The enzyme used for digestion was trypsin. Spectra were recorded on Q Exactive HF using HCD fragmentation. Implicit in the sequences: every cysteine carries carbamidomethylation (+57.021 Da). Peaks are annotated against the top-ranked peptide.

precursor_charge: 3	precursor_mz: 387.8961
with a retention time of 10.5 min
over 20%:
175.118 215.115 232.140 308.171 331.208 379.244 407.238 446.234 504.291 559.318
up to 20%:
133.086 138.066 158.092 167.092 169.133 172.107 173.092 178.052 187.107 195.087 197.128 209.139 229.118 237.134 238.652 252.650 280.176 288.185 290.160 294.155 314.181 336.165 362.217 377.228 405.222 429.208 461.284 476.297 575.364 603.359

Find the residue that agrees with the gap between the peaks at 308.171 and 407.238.
For a gap of 99.067, the match is valine (V), with residue mass 99.068.

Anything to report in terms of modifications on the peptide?
No modifications to list.

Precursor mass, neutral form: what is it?
With 1.00728 as the proton mass, (m/z − 1.00728) × 3 = 1160.666 Da.

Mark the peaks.
  175.12 y1+ +R
  232.14 y2+ +G
  331.21 y3+ +V
  446.23 y4+ +D
  559.32 y5+ +L
  308.17 b3+ +LGH
  407.24 b4+ +V
  504.29 b5+ +P
  252.65 b5++
  603.36 b6+ +V
  158.09 y1-NH3+
  215.12 y2-NH3+
  314.18 y3-NH3+
  429.21 y4-NH3+
  290.16 b3-H2O+
  280.18 a3+
  379.24 a4+
  476.30 a5+
  575.36 a6+
  167.09 internal GH-CO
  169.13 internal VP-CO
  195.09 internal GH
  197.13 internal VP
  209.14 internal HV-CO
  229.12 internal LD
  237.13 internal HV
  294.16 internal GHV

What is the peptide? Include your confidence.
1) LGHVPVLDVGR [99%]

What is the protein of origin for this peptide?
Inactive poly [ADP-ribose] polymerase RCD1 (RCD1, Q8RY59), residues 289 to 299; it is shared, with other genes numbering 4.

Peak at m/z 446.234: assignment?
At m/z 446.234 the ion is y4+, which denotes the last 4 residues (DVGR), charge 1+.

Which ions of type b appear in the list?
b3, b4, b5 and b6.

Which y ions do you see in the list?
y1, y2, y3, y4 and y5.